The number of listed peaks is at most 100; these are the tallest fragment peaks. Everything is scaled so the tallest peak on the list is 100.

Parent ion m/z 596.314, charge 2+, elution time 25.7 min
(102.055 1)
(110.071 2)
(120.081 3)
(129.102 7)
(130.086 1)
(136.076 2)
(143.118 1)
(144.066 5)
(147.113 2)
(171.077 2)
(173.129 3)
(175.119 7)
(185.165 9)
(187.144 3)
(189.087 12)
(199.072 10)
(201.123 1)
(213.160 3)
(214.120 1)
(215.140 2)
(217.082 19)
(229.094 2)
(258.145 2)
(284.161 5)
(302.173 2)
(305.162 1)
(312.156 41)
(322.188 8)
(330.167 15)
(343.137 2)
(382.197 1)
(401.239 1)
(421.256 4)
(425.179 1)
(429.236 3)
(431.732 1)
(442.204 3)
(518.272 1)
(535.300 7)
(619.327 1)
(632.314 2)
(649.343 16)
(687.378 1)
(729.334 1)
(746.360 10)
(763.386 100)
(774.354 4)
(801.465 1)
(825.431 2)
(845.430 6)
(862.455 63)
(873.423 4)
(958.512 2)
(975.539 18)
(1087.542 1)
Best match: DTLVNNNVFR
Confidence: high, 99%
Modified residues: none; Calculated monoisotopic mass: 1190.6044 Da; Matched intensity: 88%; Precursor neutral mass: 1190.613 Da
Interpreted peaks:
ion	m/z
y6+	763.386
y7+	862.455
b3-H2O+	312.156
b2+	217.082
y8+	975.539
y5+	649.343
b3+	330.167
a2+	189.087
y6-NH3+	746.360
b2-H2O+	199.072
internal-LV-CO	185.165
y2+	322.188
y1+	175.119
y4+	535.300
y7-NH3+	845.430
y3+	421.256
internal-LV	213.160
immonium F	120.081
internal-VNNN	442.204
b4+	429.236
internal-TL-CO	187.144
internal-TL	215.140
internal-NN	229.094
y8-NH3+	958.512
internal-NNN	343.137
a3+	302.173
y5-NH3+	632.314
y4-NH3+	518.272
y2-NH3+	305.162
a4+	401.239
internal-VN	214.120
y7++	431.732
y6++	382.197

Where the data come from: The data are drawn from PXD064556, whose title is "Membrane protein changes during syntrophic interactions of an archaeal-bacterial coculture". Organisms in this study: Nitratidesulfovibrio vulgaris str. Hildenborough and Methanococcus maripaludis S2. The sample: treatment: monoculture; material: whole cells; medium: CCMA medium, anaerobic, 37 °C; time: stationary phase. Proteins were cut into peptides with trypsin. Fragmentation was carried out by HCD, with Orbitrap Exploris 480 as the instrument.